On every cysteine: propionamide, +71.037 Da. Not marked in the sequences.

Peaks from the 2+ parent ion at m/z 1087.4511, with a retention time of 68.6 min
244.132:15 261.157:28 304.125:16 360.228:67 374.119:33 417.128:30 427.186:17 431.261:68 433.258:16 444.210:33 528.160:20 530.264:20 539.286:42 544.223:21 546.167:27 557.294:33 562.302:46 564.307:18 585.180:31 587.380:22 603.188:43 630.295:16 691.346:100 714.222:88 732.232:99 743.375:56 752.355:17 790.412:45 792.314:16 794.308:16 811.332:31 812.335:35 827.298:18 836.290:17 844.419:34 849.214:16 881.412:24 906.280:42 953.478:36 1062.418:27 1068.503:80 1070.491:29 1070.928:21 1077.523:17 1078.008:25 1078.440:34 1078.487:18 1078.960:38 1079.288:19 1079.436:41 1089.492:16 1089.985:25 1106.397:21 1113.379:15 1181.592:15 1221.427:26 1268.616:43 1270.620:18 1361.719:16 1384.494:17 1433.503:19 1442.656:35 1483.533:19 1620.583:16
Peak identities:
- y2-NH3, 244.132
- y2, 261.157
- y3, 360.228
- DEE internal, 374.119
- b4, 417.128
- y4, 431.261
- b5-H2O, 528.160
- b5, 546.167
- y5, 562.302
- b6-H2O, 585.180
- b6, 603.188
- y6, 691.346
- b7-H2O, 714.222
- b7, 732.232
- y7, 790.412
- b8, 906.280
- y8, 953.478
- y9, 1068.503
- precursor-H2O 2+, 1078.440
- b10, 1106.397
- y10, 1181.592
- b11, 1221.427
- y11, 1268.616
- b12, 1384.494
- y12, 1442.656
- b13, 1483.533
Possible peptides:
#1 GDDEEGECSIDYVEMAVNK | 0.99
Formula: C88H136N22O38S2 | Monoisotopic mass: 2172.8827 Da | Matched intensity: 55% | Backbone bonds with an ion: 14 of 18 | Source protein: Cytosolic 10-formyltetrahydrofolate dehydrogenase (ALDH1L1, O75891) | Taxon: Homo sapiens | Neutral mass: 2172.888 Da

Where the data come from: The analysed material came from Homo sapiens. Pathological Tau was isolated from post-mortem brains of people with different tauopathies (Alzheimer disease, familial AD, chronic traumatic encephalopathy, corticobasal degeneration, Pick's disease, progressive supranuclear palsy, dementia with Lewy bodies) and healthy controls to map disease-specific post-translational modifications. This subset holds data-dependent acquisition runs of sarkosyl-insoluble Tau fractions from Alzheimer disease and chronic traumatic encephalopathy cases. Conditions of this sample: material: cerebral cortex; clinical group: chronic traumatic encephalopathy; extract: sarkosyl-insoluble fraction. Proteins were subjected to digestion with trypsin. MS used: timsTOF Pro.